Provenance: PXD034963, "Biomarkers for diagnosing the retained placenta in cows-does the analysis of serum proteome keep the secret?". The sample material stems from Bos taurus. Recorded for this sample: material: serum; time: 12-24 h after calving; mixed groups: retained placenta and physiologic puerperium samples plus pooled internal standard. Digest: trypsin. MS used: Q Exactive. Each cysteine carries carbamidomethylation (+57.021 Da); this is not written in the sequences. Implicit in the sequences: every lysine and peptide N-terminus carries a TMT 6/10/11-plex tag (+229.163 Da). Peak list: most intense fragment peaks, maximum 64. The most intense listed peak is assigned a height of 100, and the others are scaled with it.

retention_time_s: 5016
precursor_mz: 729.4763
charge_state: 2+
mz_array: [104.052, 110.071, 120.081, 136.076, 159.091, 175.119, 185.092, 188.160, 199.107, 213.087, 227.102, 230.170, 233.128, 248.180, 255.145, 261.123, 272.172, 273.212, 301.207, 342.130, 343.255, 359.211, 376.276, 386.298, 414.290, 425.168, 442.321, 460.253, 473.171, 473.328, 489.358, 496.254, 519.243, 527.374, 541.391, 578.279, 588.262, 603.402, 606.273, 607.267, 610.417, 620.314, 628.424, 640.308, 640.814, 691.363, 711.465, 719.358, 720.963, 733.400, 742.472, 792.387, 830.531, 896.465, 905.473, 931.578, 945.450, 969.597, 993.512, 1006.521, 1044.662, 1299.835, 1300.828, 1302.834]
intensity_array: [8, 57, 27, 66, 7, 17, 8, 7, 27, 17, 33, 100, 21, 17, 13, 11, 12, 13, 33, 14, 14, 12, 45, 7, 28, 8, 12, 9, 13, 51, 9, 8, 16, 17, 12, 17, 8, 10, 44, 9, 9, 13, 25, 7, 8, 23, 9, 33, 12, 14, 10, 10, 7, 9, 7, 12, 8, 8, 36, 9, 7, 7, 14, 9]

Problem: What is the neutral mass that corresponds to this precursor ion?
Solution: By the relation M = (m/z − 1.00728) × 2, M is 1456.938 Da.

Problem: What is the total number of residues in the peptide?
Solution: Length: 9 residues.

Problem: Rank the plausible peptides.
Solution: ALLTNLNLK
Assignment confidence: very strong

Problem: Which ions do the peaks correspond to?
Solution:
230.170 → whole tag
273.212 → a1
301.207 → b1
376.276 → y1
386.298 → a2
414.290 → b2
489.358 → y2
527.374 → b3
603.402 → y3
610.417 → b4-H2O
628.424 → b4
720.963 → precursor-NH3^2+
742.472 → b5
830.531 → y5
931.578 → y6
969.597 → b7
1044.662 → y7

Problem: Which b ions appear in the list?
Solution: b1, b2, b3, b4, b5 and b7.

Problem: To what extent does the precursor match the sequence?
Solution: Theoretical m/z = 729.4764, thus error = -0.2 ppm.

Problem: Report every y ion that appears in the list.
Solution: y1, y2, y3, y5, y6 and y7.

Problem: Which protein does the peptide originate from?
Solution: Complement component 5 (C5, A0A0F6QMJ3), residues 1254 to 1262.